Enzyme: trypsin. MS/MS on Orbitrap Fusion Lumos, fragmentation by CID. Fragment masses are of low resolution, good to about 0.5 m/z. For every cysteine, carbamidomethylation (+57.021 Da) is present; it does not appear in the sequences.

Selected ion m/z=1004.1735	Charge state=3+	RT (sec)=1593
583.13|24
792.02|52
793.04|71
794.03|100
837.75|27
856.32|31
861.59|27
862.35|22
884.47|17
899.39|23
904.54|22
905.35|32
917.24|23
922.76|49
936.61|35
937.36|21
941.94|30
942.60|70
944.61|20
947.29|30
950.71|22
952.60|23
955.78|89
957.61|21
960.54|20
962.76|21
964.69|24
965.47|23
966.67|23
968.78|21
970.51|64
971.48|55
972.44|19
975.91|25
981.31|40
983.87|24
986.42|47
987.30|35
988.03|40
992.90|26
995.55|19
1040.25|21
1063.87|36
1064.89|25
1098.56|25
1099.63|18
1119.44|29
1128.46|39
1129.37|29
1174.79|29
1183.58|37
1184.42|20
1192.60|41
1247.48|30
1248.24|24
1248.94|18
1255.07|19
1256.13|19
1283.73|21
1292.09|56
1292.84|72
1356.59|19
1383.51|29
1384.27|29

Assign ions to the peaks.
b21+++ = 794.03; b25+++ = 955.78; y8 = 970.51; y22++ = 1292.09; b24+++ = 922.76; y20++ = 1192.60; y19++ = 1128.46; y18++ = 1063.87; b24++ = 1383.51; y22+++ = 861.59; y9 = 1098.56; y15++ = 899.39; y21++ = 1256.13; b22++ = 1255.07; y23++ = 1356.59; y9 M+1 = 1099.63

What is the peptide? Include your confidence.
ADLEAQQESLKEEQLSLKSNHEQEVK
Chance of being right: 99%
Could also be: none found

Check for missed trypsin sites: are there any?
Yes, 2: after K11 and K18.

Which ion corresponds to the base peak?
Ion: b21+++. m/z: 794.03. Corresponds to the first 21 residues (ADLEAQQESLKEEQLSLKSNH), charge 3+.